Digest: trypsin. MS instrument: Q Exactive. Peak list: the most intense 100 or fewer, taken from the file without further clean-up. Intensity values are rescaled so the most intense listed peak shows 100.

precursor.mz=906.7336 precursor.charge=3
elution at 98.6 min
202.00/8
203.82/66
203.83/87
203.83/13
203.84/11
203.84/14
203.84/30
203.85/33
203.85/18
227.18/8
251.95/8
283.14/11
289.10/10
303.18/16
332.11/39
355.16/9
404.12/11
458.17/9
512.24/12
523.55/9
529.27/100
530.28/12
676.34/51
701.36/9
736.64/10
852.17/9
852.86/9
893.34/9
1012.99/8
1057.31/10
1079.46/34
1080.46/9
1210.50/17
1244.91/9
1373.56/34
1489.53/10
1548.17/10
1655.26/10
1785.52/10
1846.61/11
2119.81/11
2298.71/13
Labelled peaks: {"303.18": "y2 +QR", "529.27": "y4 +PE", "676.34": "y5 +F", "1079.46": "y8 +C(+57.02)QD", "1210.50": "y9 +M", "1373.56": "y10 +Y", "332.11": "b3 +TDD", "512.24": "y4-NH3", "355.16": "int. PEQ", "404.12": "int. C(+57.02)QD", "530.28": "y4 M+1", "1080.46": "y8 M+1"}
Putative peptide: TDDMVDSQVILQYMC(+57.02)QDFPEQR [fairly high, 90%]
Calculated monoisotopic mass: 2717.1771 Da; Error: +0.7 ppm; Explained intensity: 42%; Backbone bonds with an ion: 7 of 21; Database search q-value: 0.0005; Residues the ladder does not order: T1-D3, M4-Q12, C15-D17, P19-E20, Q21-R22